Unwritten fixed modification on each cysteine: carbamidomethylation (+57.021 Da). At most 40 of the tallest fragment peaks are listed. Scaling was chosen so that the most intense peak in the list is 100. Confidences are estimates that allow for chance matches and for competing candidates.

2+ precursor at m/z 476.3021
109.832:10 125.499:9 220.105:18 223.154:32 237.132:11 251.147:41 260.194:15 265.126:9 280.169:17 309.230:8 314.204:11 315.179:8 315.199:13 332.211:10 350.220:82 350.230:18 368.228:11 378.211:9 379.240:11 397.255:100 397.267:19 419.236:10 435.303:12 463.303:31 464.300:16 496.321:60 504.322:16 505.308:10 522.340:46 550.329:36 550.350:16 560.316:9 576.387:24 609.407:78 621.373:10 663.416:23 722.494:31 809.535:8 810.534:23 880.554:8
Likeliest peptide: AASLLVHLK
Probability correct: 0.99
Other candidates: none found
Modified residues: none | Molecular formula: C44H78N12O11 | Error: -1.7 ppm | Explained intensity: 46% | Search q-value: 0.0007 | Observed mass: 950.590 Da | Order not shown by the fragments: L8-K9
Peak assignments: 260.194 is y2, 397.255 is y3, 496.321 is y4, 609.407 is y5, 722.494 is y6, 809.535 is y7, 880.554 is y8, 314.204 is internal-SLL, 350.220 is internal-LVH, 463.303 is internal-LLVH

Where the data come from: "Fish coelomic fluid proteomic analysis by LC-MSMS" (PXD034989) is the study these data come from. The digesting enzyme was trypsin. The mass spectrometer was timsTOF Pro.